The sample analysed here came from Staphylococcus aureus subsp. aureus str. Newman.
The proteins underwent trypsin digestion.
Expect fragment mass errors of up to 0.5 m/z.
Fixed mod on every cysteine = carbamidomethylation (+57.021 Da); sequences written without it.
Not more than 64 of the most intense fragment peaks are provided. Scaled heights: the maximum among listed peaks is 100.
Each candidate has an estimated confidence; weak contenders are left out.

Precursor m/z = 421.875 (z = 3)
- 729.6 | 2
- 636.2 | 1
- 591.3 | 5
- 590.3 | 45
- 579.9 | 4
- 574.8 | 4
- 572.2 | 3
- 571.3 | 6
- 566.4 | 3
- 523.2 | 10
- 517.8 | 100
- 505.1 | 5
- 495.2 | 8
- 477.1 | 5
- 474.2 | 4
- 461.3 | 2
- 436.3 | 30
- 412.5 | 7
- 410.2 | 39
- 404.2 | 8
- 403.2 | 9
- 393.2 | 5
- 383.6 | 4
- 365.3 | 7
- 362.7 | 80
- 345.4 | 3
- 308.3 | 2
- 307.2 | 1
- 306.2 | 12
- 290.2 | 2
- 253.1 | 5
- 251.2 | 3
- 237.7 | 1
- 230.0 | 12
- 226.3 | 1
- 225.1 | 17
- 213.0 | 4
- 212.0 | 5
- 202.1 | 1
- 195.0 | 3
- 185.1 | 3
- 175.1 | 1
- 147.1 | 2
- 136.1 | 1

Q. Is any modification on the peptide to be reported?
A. None.

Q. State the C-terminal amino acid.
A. Arginine [R].

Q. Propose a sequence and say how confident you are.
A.
1. DNYFIHAIDR (confidence 99%)

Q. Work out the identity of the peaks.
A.
* 403.2 = y3
* 474.2 = y4
* 306.2 = y5 2+
* 362.7 = y6 2+
* 436.3 = y7 2+
* 517.8 = y8 2+
* 574.8 = y9 2+
* 230.0 = b2
* 393.2 = b3
* 212.0 = b2-H2O
* 523.2 = b4-NH3
* 365.3 = a3

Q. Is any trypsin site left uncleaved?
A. No missed cleavages.

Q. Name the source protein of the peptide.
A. Uncharacterized protein (NWMN_1224, A0A0H3KCI8), residues 54 to 63.

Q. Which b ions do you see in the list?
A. b2 and b3.

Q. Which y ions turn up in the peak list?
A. y3, y4, y5, y6, y7, y8 and y9.